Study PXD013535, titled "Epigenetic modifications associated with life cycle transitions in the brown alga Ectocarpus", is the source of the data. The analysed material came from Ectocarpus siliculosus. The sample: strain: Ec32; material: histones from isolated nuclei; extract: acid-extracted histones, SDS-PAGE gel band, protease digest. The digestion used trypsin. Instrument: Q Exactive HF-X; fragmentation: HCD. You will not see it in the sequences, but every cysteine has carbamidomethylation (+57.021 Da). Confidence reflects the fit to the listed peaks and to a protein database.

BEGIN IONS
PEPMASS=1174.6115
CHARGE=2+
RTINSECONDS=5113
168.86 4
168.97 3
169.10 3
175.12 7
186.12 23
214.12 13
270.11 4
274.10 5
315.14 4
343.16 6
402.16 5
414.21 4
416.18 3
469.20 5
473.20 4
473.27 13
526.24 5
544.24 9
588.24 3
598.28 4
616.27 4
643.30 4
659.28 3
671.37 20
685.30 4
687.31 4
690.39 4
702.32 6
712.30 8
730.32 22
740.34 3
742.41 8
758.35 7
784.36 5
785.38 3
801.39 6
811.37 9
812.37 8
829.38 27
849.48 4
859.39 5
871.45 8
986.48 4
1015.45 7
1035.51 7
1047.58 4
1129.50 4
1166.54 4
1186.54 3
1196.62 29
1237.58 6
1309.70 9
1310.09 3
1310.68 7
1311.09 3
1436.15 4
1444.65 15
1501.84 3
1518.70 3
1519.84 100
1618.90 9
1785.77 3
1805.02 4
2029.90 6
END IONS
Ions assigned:
473.27 → y5
671.37 → y7
742.41 → y8
871.45 → y9
986.48 → y10
1196.62 → y12
1309.70 → y13
1519.84 → y15
1618.90 → y16
416.18 → b5
544.24 → b6
730.32 → b7
829.38 → b8
1501.84 → y15-H2O
712.30 → b7-H2O
811.37 → b8-H2O
812.37 → b8-NH3
702.32 → a7
801.39 → a8
169.10 → AP internal
274.10 → SGE internal
402.16 → SGEQ internal
414.21 → QWV internal
Likeliest peptide: AASGEQWVPILPIDEAPTPGTAK (prob. 99%)
PTMs: none
Calculated mass: 2347.2060 Da
Precursor mass error: +1.1 ppm
Protein: Rieske domain-containing protein (Esi_0201_0029, D8LI27)
Species: Ectocarpus siliculosus
Precursor neutral mass: 2347.208 Da
Order not shown by the fragments: A1-E5, P9-I10, P12-I13, P17-T18, P19-K23